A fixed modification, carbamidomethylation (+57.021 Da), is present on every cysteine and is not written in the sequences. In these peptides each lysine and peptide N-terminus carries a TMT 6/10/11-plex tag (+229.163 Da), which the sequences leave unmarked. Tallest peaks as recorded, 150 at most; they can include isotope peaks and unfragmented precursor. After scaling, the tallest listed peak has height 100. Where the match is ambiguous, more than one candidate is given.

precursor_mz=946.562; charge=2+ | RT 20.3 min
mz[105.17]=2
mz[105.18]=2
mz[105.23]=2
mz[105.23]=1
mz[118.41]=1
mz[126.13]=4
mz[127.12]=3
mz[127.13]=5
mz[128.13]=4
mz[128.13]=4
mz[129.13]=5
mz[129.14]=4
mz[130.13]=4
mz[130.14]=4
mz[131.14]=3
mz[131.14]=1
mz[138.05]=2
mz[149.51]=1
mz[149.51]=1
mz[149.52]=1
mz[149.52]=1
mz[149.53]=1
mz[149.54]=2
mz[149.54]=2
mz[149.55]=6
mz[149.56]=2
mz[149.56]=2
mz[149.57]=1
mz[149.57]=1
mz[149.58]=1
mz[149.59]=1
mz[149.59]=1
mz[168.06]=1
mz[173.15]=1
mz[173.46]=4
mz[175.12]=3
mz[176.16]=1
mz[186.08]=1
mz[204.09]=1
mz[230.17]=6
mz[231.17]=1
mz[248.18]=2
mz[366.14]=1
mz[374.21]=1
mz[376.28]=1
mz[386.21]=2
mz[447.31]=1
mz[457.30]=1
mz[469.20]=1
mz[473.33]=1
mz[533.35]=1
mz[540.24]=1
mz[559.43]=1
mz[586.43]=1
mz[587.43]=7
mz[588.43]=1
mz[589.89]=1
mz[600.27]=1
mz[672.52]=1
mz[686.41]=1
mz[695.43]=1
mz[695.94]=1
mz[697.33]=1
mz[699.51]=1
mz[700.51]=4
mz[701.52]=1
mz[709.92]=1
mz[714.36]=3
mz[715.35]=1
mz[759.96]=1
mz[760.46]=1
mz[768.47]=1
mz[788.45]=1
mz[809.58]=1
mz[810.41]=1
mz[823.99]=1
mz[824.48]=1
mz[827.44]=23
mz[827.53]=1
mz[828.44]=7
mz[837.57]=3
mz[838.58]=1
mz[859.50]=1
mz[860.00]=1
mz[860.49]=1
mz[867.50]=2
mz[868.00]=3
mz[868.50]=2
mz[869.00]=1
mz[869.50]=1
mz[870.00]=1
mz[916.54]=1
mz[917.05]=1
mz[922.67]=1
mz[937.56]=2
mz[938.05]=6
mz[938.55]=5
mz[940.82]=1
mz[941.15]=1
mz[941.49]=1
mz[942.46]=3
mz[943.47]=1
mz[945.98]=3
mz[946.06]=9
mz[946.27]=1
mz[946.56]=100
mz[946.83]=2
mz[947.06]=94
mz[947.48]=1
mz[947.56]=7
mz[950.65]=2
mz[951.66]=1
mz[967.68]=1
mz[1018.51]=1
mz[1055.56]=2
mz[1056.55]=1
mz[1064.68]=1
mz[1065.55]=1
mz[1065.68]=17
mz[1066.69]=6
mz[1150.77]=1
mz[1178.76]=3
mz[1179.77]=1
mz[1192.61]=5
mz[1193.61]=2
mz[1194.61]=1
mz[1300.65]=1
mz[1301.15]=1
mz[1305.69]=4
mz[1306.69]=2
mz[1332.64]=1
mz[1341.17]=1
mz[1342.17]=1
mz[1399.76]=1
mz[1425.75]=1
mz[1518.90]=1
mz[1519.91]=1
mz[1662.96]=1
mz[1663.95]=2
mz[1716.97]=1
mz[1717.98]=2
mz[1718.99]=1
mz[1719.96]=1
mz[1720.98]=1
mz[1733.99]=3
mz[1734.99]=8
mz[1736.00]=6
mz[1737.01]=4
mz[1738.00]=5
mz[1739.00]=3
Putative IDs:
1. KIHIDLPNEQAR (99%)
Modifications: only the fixed ones
Calculated monoisotopic mass: 1891.1045 Da
Matched intensity: 75%
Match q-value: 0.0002
From protein: 26S proteasome regulatory subunit 10B (PSMC6, P62333)
Position in protein: 298-309
Protein's organism: Homo sapiens
Observed mass: 1891.109 Da
What each peak is:
- y1, 175.12
- y3, 374.21
- y6, 714.36
- y7, 827.44
- y8, 942.46
- y9, 1055.56
- y10, 1192.61
- y11, 1305.69
- b1, 587.43
- b2, 700.51
- b3, 837.57
- b4, 950.65
- b5, 1065.68
- b6, 1178.76
- b6 2+, 589.89
- b8 2+, 695.43
- b9, 1518.90
- b9 2+, 759.96
- b10 2+, 823.99
- b11, 1717.98
- b11 2+, 859.50
- y5-NH3, 600.27
- y6-NH3, 697.33
- y7-NH3, 810.41
- a1, 559.43
- a2, 672.52
- a3, 809.58
- a4, 922.67
- a6, 1150.77
- precursor-H2O 2+, 937.56
- precursor-NH3 2+, 938.05
- precursor 2+, 946.56
- PNEQ internal, 469.20
- PNEQA internal, 540.24
- intact tag, 230.17
- tag reporter, 126.13
- tag reporter, 127.12
- tag reporter, 127.13
- tag reporter, 128.13
- tag reporter, 128.13
- tag reporter, 129.13
- tag reporter, 129.14
- tag reporter, 130.13
- tag reporter, 130.14
- tag reporter, 131.14
- tag reporter, 131.14
- intact tag isotope, 231.17
- b1 isotope, 588.43
- b8 2+ isotope, 695.94
- b2 isotope, 701.52
- y6 isotope, 715.35
- b9 2+ isotope, 760.46
- y7 isotope, 828.44
- b3 isotope, 838.58
- b11 2+ isotope, 860.00
- precursor-NH3 2+ isotope, 938.55
- y8 isotope, 943.47
- precursor 2+ isotope, 947.06
- precursor 2+ 2nd isotope, 947.56
- b4 isotope, 951.66
- y9 isotope, 1056.55
- b5 isotope, 1066.69
- b6 isotope, 1179.77
- y10 isotope, 1193.61
- y10 2nd isotope, 1194.61
- y11 isotope, 1306.69
- b9 isotope, 1519.91
- b11 isotope, 1718.99

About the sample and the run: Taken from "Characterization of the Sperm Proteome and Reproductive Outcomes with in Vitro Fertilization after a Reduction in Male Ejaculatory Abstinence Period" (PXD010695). Taxon: Homo sapiens. Protease: trypsin. The spectra come from Orbitrap Fusion, and fragmentation was by HCD.